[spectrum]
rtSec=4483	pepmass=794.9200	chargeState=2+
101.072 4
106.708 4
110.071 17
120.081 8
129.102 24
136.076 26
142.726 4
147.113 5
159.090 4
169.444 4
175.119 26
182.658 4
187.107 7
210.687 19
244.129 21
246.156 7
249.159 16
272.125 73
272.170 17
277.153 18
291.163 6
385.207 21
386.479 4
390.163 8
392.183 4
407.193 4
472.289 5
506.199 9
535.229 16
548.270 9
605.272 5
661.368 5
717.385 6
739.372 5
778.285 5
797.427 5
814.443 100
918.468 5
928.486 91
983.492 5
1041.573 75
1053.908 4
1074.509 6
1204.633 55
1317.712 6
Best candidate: DGVLYINPGSTSLPR (99%)
Formula: C70H113N19O23
Calculated monoisotopic mass: 1587.8257 Da
Intensity explained: 75%
Bond coverage: 9 of 14
Taxon: Clostridioides difficile
Residues the ladder does not order: D1-V3, G9-T11, S12-L13
Matched peaks:
* 175.119 = y1
* 272.170 = y2
* 472.289 = y4
* 717.385 = y7
* 814.443 = y8
* 928.486 = y9
* 1041.573 = y10
* 1204.633 = y11
* 1317.712 = y12
* 272.125 = b3
* 385.207 = b4
* 548.270 = b5
* 661.368 = b6
* 797.427 = y8-NH3
* 244.129 = a3
* 249.159 = LY-CO internal
* 277.153 = LY internal
* 136.076 = immonium Y

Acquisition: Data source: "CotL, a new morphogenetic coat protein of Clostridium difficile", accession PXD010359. The sample was obtained from Clostridioides difficile 630. Sample conditions: strain: 630; material: spores; extract: total spore proteins, urea 8 M. Digestion of the proteins employed trypsin. Data were collected with HCD fragmentation on Q Exactive HF.